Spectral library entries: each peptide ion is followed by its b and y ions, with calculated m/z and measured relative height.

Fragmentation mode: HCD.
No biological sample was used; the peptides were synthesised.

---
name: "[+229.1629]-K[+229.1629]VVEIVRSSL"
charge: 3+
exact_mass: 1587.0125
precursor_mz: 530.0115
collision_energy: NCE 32
peakList:
- [132.102, 14, "y1"]
- [219.134, 19, "y2"]
- [294.218, 53, "b1²⁺"]
- [306.166, 4, "y3"]
- [343.752, 60, "b2²⁺"]
- [393.286, 53, "b3²⁺"]
- [457.807, 91, "b4²⁺"]
- [462.267, 3, "y4"]
- [514.349, 100, "b5²⁺"]
- [561.336, 12, "y5"]
- [563.884, 55, "b6²⁺"]
- [587.428, 3, "b1"]
- [674.420, 24, "y6"]
- [803.462, 28, "y7"]
- [902.531, 22, "y8"]
- [1001.599, 16, "y9"]
- [1027.692, 2, "b5"]

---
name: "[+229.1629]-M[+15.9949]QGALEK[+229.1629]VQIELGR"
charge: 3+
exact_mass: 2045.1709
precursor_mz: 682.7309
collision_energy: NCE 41
peakList:
- [175.119, 97, "y1"]
- [232.140, 24, "y2"]
- [345.224, 100, "y3"]
- [377.206, 11, "b1"]
- [474.267, 30, "y4"]
- [562.286, 8, "b3"]
- [586.372, 52, "y8²⁺"]
- [587.351, 29, "y5"]
- [616.857, 18, "b7²⁺"]
- [650.893, 17, "y9²⁺"]
- [666.391, 9, "b8²⁺"]
- [707.435, 17, "y10²⁺"]
- [715.410, 38, "y6"]
- [730.421, 9, "b9²⁺"]
- [742.954, 20, "y11²⁺"]
- [771.464, 55, "y12²⁺"]
- [814.478, 42, "y7"]
- [835.494, 45, "y13²⁺"]
- [1171.736, 14, "y8"]
- [1300.779, 12, "y9"]
- [1413.863, 9, "y10"]
- [1541.921, 8, "y12"]

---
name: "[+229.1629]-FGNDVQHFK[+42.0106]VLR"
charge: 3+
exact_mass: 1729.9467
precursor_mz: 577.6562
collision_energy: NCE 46
peakList:
- [175.119, 24, "y1"]
- [288.203, 6, "y2"]
- [377.239, 13, "b1"]
- [387.271, 7, "y3"]
- [421.256, 3, "y6²⁺"]
- [434.260, 11, "b2"]
- [514.262, 2, "b7²⁺"]
- [548.303, 26, "b3"]
- [557.377, 16, "y4"]
- [592.333, 3, "y9²⁺"]
- [663.330, 100, "b4"]
- [704.445, 29, "y5"]
- [762.398, 11, "b5"]
- [841.504, 13, "y6"]
- [890.457, 8, "b6"]
- [969.563, 4, "y7"]

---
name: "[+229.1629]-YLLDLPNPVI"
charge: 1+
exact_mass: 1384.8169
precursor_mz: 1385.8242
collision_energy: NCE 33
peakList:
- [231.170, 2, "y2"]
- [328.223, 9, "y3"]
- [393.234, 14, "b1"]
- [506.318, 18, "b2"]
- [539.319, 5, "y5"]
- [619.402, 11, "b3"]
- [734.429, 100, "b4"]
- [847.513, 35, "b5"]
- [944.565, 4, "b6"]
- [1058.608, 11, "b7"]
- [1254.729, 2, "b9"]

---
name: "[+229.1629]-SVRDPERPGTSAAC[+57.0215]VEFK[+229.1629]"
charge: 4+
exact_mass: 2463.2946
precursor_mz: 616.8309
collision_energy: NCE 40
peakList:
- [262.176, 3, "y2²⁺"]
- [286.690, 11, "b3²⁺"]
- [317.202, 4, "b1"]
- [344.203, 79, "b4²⁺"]
- [376.276, 91, "y1"]
- [416.271, 5, "b2"]
- [456.247, 2, "y5²⁺"]
- [457.251, 5, "b6²⁺"]
- [471.255, 6, "b11³⁺"]
- [494.934, 12, "b12³⁺"]
- [518.613, 17, "b13³⁺"]
- [523.344, 100, "y2"]
- [527.284, 5, "y7²⁺"]
- [535.301, 6, "b7²⁺"]
- [571.956, 17, "b14³⁺"]
- [572.372, 3, "b3"]
- [604.979, 1, "b15³⁺"]
- [647.993, 3, "b16³⁺"]
- [652.387, 76, "y3"]
- [687.399, 42, "b4"]
- [698.361, 16, "y11²⁺"]
- [706.378, 7, "b11²⁺"]
- [741.897, 18, "b12²⁺"]
- [751.455, 22, "y4"]
- [776.411, 3, "y12²⁺"]
- [777.415, 25, "b13²⁺"]
- [857.431, 8, "b14²⁺"]
- [889.459, 12, "y14²⁺"]
- [906.965, 3, "b15²⁺"]
- [911.486, 7, "y5"]
- [913.494, 5, "b6"]
- [971.486, 5, "b16²⁺"]
- [1053.560, 2, "y7"]
- [1074.557, 2, "y17²⁺"]
- [1395.714, 1, "y11"]